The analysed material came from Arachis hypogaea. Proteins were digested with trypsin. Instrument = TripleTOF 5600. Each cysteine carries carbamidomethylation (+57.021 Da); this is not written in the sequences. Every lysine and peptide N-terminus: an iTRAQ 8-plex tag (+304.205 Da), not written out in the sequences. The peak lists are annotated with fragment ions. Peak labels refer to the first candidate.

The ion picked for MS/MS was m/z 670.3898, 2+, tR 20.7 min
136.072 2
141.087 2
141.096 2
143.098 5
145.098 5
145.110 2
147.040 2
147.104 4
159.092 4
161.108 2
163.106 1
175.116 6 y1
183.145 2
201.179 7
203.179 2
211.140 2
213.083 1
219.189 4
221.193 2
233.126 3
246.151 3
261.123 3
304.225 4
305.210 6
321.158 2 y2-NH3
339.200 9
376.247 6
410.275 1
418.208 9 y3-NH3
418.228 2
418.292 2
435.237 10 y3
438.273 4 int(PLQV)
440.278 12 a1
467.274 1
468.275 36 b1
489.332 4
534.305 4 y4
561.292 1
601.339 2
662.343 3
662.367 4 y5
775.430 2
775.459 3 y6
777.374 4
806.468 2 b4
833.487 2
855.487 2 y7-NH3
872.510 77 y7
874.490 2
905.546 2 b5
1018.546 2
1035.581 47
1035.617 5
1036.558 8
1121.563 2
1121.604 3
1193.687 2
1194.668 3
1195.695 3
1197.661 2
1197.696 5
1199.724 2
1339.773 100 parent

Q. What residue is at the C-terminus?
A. R (arginine).

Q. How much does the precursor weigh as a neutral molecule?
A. Evaluating 2 × (m/z − 1.00728) gives 1338.765 Da.

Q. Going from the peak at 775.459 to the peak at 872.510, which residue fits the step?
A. The distance between the peaks is 97.051, which fits the residue mass of proline (P), 97.053.

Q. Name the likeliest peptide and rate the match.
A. YPLQVPYR [99%]

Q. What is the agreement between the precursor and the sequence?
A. The deviation from the calculated m/z of 670.3874 is +3.6 ppm.

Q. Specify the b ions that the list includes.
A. b1, b4 and b5.

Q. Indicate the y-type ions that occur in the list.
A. y1, y3, y4, y5, y6 and y7.